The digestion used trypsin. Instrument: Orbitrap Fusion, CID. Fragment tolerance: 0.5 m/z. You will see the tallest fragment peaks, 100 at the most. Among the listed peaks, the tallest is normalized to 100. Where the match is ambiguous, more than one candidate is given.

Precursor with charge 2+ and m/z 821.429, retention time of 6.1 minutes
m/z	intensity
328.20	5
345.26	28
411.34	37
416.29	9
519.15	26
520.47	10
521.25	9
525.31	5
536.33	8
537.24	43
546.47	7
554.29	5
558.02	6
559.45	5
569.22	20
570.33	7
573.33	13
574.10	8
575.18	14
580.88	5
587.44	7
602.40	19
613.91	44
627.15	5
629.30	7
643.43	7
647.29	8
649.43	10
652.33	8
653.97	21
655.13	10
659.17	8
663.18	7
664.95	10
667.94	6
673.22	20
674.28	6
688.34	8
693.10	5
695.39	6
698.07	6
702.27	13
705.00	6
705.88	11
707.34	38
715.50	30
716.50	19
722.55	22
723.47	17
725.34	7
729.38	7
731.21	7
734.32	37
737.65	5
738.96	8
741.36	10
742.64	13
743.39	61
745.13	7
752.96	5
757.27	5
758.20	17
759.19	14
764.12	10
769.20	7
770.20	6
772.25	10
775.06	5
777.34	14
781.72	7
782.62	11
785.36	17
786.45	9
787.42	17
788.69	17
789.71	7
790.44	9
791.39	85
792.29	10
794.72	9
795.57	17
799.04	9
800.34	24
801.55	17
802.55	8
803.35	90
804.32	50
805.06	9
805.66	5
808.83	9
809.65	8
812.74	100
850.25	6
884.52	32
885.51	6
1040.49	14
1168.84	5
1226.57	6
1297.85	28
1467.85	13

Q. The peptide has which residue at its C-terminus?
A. Arginine, symbol R.

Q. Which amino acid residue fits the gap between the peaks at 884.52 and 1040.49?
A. That is a gap of 155.97, so it matches arginine (R) (residue mass 156.10).

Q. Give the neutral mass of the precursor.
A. Taking the proton mass 1.00728 off the m/z and then multiplying by 2 gives 1640.843 Da.

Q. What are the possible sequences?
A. [TMT6plex]-GEGERPAQNEK[Acetyl]R 0.99

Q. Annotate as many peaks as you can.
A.
y2-NH3	328.20
y2	345.26
b2	416.29
b4	602.40
y10++	613.91
b10++	649.43
b5-NH3	741.36
y6	787.42
precursor-H2O++	812.74
y7	884.52
y7 isotope	885.51
y8	1040.49
b10	1297.85
b11	1467.85

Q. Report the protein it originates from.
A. Heterogeneous nuclear ribonucleoprotein M (HNRNPM, P52272), residues 38 to 49.

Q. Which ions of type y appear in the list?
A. y2, y6, y7, y8 and y10.

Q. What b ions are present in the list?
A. b2, b4, b10 and b11.